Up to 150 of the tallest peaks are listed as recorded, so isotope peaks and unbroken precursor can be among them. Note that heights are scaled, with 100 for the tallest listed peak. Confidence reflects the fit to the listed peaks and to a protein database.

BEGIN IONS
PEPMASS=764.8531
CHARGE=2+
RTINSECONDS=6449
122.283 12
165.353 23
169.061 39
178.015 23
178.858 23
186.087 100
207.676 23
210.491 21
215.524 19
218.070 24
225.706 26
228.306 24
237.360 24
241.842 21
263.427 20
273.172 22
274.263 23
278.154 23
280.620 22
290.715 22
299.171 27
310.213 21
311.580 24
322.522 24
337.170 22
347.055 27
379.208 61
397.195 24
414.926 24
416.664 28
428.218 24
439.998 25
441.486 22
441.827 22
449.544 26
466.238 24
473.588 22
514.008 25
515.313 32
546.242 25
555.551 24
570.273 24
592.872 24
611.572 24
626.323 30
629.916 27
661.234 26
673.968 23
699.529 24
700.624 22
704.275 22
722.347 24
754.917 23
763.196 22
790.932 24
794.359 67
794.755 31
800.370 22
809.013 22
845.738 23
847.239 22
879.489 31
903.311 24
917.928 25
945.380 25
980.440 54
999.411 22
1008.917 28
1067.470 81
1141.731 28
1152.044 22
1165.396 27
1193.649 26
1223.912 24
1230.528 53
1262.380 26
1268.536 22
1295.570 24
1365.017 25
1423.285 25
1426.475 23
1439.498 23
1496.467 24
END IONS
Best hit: GQIYSWGWGDFGR
Confidence: 0.99
Mods: none | Chemical formula: C72H93N19O19 | Theoretical neutral mass: 1527.6895 Da | Precursor mass error: +1.4 ppm | Explained intensity: 21% | Bonds covered: 6 of 12 | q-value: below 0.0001 | From protein: UV-B photoreceptor (CHLRE_05g230600v5, A0A141CN32) | Location: 82-94 | Taxon: Chlamydomonas reinhardtii | Observed mass: 1527.692 Da | Residues the ladder does not order: G1-Q2, G7-D10, F11-R13
Peak identities:
379.208  y3
794.359  y7
980.440  y8
1067.470  y9
1230.528  y10
186.087  b2
299.171  b3
169.061  b2-NH3

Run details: The sample was taken from Chlamydomonas reinhardtii. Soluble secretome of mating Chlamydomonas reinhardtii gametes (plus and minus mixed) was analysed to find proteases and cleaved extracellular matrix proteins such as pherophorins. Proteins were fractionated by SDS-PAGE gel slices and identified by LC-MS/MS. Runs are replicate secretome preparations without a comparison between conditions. The sample: material: soluble secretome of mating gametes; extract: SDS-PAGE gel slice, tryptic digest. The enzyme used for digestion was trypsin. Acquisition instrument: Orbitrap Fusion.